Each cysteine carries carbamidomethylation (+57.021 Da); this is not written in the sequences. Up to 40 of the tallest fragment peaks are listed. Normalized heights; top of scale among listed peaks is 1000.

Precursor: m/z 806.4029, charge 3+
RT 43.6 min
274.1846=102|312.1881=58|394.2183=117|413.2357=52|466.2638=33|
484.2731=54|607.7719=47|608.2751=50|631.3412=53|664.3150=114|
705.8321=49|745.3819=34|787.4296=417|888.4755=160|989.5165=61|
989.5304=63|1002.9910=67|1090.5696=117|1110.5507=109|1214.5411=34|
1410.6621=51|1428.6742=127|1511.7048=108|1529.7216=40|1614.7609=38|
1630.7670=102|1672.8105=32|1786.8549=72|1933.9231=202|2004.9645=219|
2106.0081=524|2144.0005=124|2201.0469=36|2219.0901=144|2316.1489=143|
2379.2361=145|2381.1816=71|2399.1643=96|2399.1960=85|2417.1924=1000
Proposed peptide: unassigned
Neutral mass: 2416.187 Da

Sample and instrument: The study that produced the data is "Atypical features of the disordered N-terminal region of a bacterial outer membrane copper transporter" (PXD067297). Organism of origin: Caulobacter vibrioides NA1000. Recorded for this sample: strain: NA1000; medium: PYE. Peptides were generated by digestion with trypsin. Spectra were acquired on timsTOF Pro.